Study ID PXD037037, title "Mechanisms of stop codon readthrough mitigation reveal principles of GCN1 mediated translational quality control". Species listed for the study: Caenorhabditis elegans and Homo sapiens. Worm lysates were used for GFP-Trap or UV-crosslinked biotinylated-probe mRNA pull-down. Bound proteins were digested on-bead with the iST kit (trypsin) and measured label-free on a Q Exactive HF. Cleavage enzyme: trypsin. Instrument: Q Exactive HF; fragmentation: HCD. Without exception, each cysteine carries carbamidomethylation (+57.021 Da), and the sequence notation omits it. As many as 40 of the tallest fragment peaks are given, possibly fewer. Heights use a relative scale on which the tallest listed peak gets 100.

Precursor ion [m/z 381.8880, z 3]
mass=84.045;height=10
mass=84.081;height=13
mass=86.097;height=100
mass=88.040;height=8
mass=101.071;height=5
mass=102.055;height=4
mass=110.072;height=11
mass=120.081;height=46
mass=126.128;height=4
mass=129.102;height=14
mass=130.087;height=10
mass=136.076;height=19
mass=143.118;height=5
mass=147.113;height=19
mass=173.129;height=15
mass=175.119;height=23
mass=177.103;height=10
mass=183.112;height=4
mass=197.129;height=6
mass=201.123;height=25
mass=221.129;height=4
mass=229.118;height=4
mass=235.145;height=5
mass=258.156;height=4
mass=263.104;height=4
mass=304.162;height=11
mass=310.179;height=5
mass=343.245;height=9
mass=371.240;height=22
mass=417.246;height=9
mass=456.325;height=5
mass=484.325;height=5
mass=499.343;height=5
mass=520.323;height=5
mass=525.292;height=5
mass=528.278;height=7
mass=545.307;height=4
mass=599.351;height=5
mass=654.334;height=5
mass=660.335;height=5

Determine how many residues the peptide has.
9 residues long.

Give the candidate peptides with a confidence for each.
RTLIDQLER
Match probability: 0.99
Alternative assignments: n/a

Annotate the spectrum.
* 86.097 = immonium L/I
* 201.123 = internal ID-CO
* 175.119 = y1
* 371.240 = b3
* 304.162 = y2
* 84.045 = immonium E-H2O
* 343.245 = a3
* 417.246 = y3
* 88.040 = immonium D
* 528.278 = y4-NH3
* 660.335 = y5
* 599.351 = b5
* 484.325 = b4
* 101.071 = immonium Q
* 545.307 = y4
* 102.055 = immonium E
* 229.118 = internal ID
* 258.156 = b2